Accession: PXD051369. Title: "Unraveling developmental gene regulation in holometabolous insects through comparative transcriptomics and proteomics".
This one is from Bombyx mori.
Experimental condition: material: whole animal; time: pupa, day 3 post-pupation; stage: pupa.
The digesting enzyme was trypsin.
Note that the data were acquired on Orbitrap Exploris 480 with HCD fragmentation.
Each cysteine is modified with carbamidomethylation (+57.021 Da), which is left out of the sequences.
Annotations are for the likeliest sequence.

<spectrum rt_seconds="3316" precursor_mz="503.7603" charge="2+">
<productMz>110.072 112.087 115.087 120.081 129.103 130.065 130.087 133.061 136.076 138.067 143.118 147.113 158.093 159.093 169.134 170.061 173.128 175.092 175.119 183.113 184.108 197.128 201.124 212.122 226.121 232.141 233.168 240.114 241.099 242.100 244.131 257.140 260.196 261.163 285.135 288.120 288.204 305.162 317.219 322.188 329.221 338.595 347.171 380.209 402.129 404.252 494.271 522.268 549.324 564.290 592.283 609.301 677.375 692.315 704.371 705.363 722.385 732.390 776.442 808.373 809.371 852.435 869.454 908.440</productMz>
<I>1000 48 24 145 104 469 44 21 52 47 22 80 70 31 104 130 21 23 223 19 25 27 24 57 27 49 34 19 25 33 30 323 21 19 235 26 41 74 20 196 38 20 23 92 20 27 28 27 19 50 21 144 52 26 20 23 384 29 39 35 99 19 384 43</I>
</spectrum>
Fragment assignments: 175.119 -> y1, 322.188 -> y2, 522.268 -> y4, 609.301 -> y5, 722.385 -> y6, 869.454 -> y7, 285.135 -> b2, 158.093 -> y1-NH3, 305.162 -> y2-NH3, 704.371 -> y6-H2O, 705.363 -> y6-NH3, 852.435 -> y7-NH3, 380.209 -> b3-H2O, 257.140 -> a2, 173.128 -> internal-LS-CO, 183.113 -> internal-LS-H2O, 201.124 -> internal-LS, 288.120 -> internal-SAE, 110.072 -> immonium H, 112.087 -> immonium R-NH3, 120.081 -> immonium F
Peptide candidates:
#1 HFLSAEFR [0.99]
Modifications: none
Theoretical neutral mass: 1005.5032 Da
Mass error: +2.8 ppm
Bond coverage: 6 of 7
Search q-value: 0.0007